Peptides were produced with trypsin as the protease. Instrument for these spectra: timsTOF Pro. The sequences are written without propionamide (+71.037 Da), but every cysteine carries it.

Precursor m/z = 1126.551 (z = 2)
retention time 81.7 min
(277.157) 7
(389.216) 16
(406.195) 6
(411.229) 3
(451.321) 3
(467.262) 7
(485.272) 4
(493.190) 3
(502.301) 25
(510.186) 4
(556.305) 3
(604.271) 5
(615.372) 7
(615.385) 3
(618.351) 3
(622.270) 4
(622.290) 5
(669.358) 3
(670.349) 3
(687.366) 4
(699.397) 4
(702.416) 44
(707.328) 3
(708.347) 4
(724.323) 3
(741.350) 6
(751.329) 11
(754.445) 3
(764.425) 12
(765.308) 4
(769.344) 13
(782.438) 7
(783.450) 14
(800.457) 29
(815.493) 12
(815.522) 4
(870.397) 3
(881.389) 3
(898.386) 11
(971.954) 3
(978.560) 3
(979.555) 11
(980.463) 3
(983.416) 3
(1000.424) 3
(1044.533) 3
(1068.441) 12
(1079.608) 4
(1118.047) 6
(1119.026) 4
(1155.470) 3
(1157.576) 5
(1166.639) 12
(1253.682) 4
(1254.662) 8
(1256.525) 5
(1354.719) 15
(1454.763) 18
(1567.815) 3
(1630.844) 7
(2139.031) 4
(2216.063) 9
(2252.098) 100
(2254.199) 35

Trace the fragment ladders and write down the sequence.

A neutral mass of 2251.087 Da follows from the precursor at m/z 1126.551 with charge 2+.

y series, read from the C-terminus, starting from water plus a proton (19.018):
y 389.216: +370.198 = an unresolved gap
y 502.301: +113.085 = L/I
y 615.385: +113.084 = L/I
y 702.416: +87.031 = S
y 815.493: +113.077 = L/I
y 978.560: +163.067 = Y
y 1079.608: +101.048 = T
y 1166.639: +87.031 = S
y 1253.682: +87.043 = S
y 1354.719: +101.037 = T
y 1630.844: +276.125 = tentatively E + F, order unknown
y 2139.031: +508.187 = an unresolved gap
From the last y ion to the intact peptide (MH+): 113.06 = L/I

With a proton (1.007) as the starting point, the b ladder from the N-terminus reads:
b2 277.157: +276.150 = tentatively L/I + Y, order unknown
b3 406.195: +129.038 = E
b5 622.270: +216.075 = tentatively D + T, or E + S, order unknown
b6 769.344: +147.074 = F
b7 898.386: +129.042 = E

b 277.157 plus y 2139.031 differs from the neutral mass plus two protons by 163.09 = Y

Putting the steps together: LYE<216.075>FETSSTYLSLL<370.198>. This is not a full sequence. L = Leu or Ile.

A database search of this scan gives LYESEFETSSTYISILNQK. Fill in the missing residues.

Gap 216.075 -> SE (216.075)
Gap 370.198 -> NQK (370.196)
Peptide mass: 2251.090 Da (calculated).

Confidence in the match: 0.99
Fragment matches:
| m/z | ion |
|---|---|
| 389.216 | y3 |
| 502.301 | y4 |
| 615.385 | y5 |
| 702.416 | y6 |
| 815.493 | y7 |
| 978.560 | y8 |
| 1079.608 | y9 |
| 1166.639 | y10 |
| 1253.682 | y11 |
| 1354.719 | y12 |
| 1630.844 | y14 |
| 2139.031 | y18 |
| 277.157 | b2 |
| 406.195 | b3 |
| 622.270 | b5 |
| 769.344 | b6 |
| 898.386 | b7 |
| 485.272 | y4-NH3 |
| 669.358 | y12-NH3++ |
| 604.271 | b5-H2O |
| 751.329 | b6-H2O |
| 1068.441 | b9-H2O |
| 1155.470 | b10-H2O |
| 1256.525 | b11-H2O |
| 741.350 | a6 |
| 870.397 | a7 |
| 1118.047 | p-NH3++ |
| 2252.098 | p |